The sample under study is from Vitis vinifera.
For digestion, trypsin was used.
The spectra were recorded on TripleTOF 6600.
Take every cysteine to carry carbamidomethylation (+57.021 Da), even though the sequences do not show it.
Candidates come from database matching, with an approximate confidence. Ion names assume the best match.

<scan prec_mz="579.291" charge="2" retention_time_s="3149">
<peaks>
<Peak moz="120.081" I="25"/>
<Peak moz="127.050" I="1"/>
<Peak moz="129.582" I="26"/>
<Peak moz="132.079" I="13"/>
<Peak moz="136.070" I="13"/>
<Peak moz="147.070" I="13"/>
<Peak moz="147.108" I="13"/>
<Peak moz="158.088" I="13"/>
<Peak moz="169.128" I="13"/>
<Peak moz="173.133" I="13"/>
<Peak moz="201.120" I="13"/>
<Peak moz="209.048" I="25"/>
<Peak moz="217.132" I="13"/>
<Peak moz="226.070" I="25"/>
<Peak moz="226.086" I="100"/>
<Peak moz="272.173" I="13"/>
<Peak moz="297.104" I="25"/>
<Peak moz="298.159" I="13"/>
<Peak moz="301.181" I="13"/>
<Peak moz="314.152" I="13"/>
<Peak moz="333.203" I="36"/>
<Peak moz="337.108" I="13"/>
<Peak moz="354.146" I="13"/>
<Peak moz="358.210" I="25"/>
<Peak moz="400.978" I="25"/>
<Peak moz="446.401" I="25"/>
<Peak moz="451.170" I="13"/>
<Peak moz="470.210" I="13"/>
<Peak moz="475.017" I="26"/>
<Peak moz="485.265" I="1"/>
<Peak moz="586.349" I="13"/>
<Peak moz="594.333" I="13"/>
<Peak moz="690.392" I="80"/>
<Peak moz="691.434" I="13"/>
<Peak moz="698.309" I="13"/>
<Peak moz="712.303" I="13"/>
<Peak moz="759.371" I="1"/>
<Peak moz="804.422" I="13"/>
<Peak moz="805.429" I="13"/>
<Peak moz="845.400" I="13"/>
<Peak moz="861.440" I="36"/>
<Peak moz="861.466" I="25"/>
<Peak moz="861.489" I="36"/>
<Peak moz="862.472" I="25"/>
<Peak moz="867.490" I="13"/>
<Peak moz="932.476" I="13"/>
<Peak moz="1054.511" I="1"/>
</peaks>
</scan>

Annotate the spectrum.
[(120.081, "immonium F"), (147.108, "y1"), (209.048, "b2-NH3"), (226.086, "b2"), (333.203, "y2"), (337.108, "b4-NH3"), (354.146, "b4"), (358.210, "PFL internal"), (451.170, "b5-NH3"), (690.392, "y5"), (712.303, "b7"), (804.422, "y6"), (805.429, "y6 iso1"), (861.466, "y7"), (862.472, "y7 iso1"), (932.476, "y8")]

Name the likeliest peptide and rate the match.
[-17.0265]-QNAGNPFLWK - high, 99%

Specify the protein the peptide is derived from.
Peroxidase 5 (GSVIVT00037159001, A7QEU4), residues 288 to 297; the same sequence is also encoded elsewhere (other genes: 3).

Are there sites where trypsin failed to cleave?
No missed cleavages.

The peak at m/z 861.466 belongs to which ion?
The peak at m/z 861.466 is y7: the last 7 residues (GNPFLWK), charge 1+.

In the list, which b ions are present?
b2, b4 and b7.